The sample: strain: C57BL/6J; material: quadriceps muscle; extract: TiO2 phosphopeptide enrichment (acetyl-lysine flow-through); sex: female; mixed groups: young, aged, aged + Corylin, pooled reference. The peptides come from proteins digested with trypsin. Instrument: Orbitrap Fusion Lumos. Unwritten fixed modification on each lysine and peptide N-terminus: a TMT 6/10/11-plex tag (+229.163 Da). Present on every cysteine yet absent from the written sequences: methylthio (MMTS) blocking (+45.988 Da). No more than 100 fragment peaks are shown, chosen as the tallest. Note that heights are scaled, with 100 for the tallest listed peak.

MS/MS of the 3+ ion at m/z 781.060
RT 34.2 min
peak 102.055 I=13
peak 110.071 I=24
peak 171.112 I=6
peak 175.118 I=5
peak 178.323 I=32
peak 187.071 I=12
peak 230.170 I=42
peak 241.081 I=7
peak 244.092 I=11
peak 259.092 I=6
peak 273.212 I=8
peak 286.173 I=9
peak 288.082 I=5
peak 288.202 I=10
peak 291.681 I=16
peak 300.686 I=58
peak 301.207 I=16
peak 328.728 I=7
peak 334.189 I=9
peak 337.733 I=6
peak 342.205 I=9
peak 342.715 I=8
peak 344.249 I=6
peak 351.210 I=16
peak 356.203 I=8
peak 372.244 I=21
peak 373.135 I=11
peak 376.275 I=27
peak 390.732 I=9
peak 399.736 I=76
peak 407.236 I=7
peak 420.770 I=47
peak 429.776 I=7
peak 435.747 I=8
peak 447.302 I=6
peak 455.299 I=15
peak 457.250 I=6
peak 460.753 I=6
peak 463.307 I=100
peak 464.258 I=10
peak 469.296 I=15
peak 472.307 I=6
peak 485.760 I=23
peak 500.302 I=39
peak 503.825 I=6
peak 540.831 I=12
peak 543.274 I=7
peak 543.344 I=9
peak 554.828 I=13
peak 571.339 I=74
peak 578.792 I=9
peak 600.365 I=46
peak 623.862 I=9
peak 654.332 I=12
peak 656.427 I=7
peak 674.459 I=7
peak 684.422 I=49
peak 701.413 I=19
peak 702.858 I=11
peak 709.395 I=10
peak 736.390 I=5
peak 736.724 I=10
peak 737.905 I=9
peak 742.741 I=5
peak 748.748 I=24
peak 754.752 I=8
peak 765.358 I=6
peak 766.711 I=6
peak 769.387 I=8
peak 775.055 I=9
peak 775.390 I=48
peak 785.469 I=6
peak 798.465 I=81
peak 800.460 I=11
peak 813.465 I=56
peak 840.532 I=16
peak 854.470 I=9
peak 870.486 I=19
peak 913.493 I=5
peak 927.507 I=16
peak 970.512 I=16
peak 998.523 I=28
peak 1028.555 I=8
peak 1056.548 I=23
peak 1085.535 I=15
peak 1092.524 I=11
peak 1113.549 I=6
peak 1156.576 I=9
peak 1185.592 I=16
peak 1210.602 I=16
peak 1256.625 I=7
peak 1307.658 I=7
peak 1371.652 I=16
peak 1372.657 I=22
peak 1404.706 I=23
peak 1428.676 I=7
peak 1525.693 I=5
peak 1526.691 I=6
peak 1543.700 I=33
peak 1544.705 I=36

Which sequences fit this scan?
AAQALEGGEEADGDPTHSK [99%]

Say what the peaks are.
102.055  imm(E)
110.071  imm(H)
187.071  internal EG
230.170  whole tag
241.081  internal EE-H2O
244.092  internal EGG
259.092  internal EE
273.212  a1
288.082  internal DGD
291.681  y3-H2O++
300.686  y3++
301.207  b1
342.205  y4-H2O++
344.249  a2
351.210  y4++
372.244  b2
373.135  internal EGGE
376.275  y1
390.732  y5-H2O++
399.736  y5++
457.250  y6++
463.307  y2
472.307  a3
485.760  y7++
500.302  b3
543.274  y8++
543.344  a4
571.339  b4
578.792  y9++
600.365  y3
656.427  a5
684.422  b5
701.413  y4
775.055  prec-H2O+++
775.390  prec-NH3+++
785.469  a6
798.465  y5
813.465  b6
870.486  b7
913.493  y6
927.507  b8
970.512  y7
1028.555  a9
1056.548  b9
1085.535  y8
1156.576  y9
1185.592  b10
1256.625  b11
1371.652  b12
1372.657  b12 iso1
1428.676  b13
1525.693  b14-H2O
1526.691  b14-NH3
1543.700  b14
1544.705  b14 iso1

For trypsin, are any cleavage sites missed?
The peptide contains none.